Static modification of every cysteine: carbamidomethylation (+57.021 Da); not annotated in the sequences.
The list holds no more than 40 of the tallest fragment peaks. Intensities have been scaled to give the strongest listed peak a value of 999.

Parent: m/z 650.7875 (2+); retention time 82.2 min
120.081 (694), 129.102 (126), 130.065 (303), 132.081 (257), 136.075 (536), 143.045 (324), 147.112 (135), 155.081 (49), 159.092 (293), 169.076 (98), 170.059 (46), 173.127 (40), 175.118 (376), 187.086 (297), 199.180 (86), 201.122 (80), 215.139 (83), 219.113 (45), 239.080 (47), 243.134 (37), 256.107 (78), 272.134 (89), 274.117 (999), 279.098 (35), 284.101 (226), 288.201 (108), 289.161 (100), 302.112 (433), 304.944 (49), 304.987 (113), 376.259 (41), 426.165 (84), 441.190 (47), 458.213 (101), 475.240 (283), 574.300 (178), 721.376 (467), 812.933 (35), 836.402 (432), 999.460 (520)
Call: DWYDFVWNR, 99%
Modifications: none; Monoisotopic mass: 1299.5673 Da; Intensity explained: 68%; Backbone bonds with an ion: 6 of 8; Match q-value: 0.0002; Organism: Mus musculus; Residues whose order the peaks leave open: D1-W2, F5-V6
Peaks accounted for: 120.081 = immonium F, 136.075 = immonium Y, 159.092 = immonium W, 175.118 = y1, 272.134 = y2-NH3, 274.117 = a2, 279.098 = internal YD, 284.101 = b2-H2O, 289.161 = y2, 302.112 = b2, 426.165 = internal YDF, 458.213 = y3-NH3, 475.240 = y3, 721.376 = y5, 836.402 = y6, 999.460 = y7

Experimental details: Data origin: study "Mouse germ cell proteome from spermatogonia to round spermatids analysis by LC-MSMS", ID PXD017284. Species sampled: Mus musculus. Conditions of this sample: material: male germ cells; fraction: fraction 4. Proteins were proteolysed with trypsin. Recorded with HCD fragmentation (instrument: Q Exactive HF).